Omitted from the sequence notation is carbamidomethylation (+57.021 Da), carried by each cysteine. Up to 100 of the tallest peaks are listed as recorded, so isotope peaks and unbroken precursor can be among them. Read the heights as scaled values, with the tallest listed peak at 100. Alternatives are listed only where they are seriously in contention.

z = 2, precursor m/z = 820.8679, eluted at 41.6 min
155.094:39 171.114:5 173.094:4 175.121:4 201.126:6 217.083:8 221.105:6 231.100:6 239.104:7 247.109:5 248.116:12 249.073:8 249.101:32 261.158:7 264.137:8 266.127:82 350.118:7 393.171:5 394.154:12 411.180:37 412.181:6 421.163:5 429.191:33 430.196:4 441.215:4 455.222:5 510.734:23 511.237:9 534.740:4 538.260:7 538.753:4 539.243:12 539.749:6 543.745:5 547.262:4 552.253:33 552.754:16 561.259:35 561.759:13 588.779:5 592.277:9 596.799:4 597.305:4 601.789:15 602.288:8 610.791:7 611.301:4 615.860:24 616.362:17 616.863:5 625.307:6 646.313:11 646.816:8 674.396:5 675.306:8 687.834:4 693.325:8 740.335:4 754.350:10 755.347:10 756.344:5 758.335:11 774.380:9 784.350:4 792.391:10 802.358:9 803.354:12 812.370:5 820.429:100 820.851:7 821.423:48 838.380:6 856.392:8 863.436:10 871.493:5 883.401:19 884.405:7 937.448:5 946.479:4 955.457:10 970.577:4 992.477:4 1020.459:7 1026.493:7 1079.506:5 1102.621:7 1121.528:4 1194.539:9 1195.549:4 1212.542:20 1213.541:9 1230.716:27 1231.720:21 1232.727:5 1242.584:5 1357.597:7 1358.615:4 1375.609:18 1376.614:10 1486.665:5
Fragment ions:
y2 249.073
y3 350.118
y4 421.163
y7 758.335
y11 1212.542
y12 1375.609
b2 266.127
b3 429.191
b5 625.307
b6 754.350
b7 883.401
b8 1020.459
b8(2+) 510.734
b9(2+) 561.259
b10(2+) 610.791
b11(2+) 646.313
y7-H2O 740.335
y11-H2O 1194.539
y12-H2O 1357.597
b2-H2O 248.116
b2-NH3 249.101
b3-H2O 411.180
b9-H2O(2+) 552.253
b10-H2O(2+) 601.789
b12-H2O(2+) 687.834
VA internal 171.114
AT internal 173.094
TV internal 201.126
TD internal 217.083
PVEEH internal 592.277
PVEEHT internal 693.325
b3-H2O iso1 412.181
b3 iso1 430.196
b8(2+) iso1 511.237
b9-H2O(2+) iso1 552.754
b9(2+) iso1 561.759
b10-H2O(2+) iso1 602.288
b11(2+) iso1 646.816
b6 iso1 755.347
b6 iso2 756.344
b7 iso1 884.405
y11-H2O iso1 1195.549
y11 iso1 1213.541
y12 iso1 1376.614
Assignment: HQYPVEEHTVATDD
Est. probability: 0.99
Lower-ranked matches: none found
Mods: none | Elemental formula: C70H101N19O27 | Calculated mass: 1639.7114 Da | Precursor mass error: +6.0 ppm | Intensity explained: 51% | Bond coverage: 10 of 13 | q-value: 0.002 | Measured neutral mass: 1639.721 Da | Order not fixed by the main ion series: H1-Q2, P4-V5

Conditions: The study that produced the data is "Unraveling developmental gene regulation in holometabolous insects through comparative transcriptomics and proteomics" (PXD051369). Source species: Bombyx mori. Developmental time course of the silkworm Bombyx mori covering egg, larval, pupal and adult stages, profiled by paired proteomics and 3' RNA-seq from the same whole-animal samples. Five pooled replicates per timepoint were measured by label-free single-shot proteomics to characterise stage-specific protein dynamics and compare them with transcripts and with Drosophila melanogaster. Recorded for this sample: material: whole animal; time: egg, freshly laid (white); stage: egg. Digest: trypsin. The instrument was Orbitrap Exploris 480, and the fragmentation method was HCD.